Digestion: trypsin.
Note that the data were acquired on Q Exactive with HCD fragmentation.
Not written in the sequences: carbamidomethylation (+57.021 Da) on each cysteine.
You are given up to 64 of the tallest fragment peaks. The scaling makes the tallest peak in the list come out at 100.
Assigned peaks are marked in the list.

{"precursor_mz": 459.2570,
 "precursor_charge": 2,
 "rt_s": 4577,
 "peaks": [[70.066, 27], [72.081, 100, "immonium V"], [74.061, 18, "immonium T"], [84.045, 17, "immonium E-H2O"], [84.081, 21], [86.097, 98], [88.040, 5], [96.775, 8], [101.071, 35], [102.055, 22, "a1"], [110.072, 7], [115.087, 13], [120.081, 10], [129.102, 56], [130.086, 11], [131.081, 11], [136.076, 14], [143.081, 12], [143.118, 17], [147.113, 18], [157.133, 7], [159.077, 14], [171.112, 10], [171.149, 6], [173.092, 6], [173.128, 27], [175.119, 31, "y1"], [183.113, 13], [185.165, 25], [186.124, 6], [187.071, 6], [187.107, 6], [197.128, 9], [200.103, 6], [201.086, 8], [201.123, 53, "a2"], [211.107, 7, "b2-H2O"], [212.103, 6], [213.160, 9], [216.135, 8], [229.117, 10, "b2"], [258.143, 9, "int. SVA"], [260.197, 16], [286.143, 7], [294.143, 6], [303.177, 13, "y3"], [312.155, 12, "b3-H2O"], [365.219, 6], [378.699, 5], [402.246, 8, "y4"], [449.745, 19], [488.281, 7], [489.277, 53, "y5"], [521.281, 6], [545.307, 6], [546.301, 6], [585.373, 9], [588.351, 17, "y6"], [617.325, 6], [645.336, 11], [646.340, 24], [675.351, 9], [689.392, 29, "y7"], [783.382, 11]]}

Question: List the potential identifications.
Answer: {"EVTVSVAGR": "very high, 99%"}

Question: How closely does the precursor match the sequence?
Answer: Theoretical m/z 459.2562; mass error +1.8 ppm.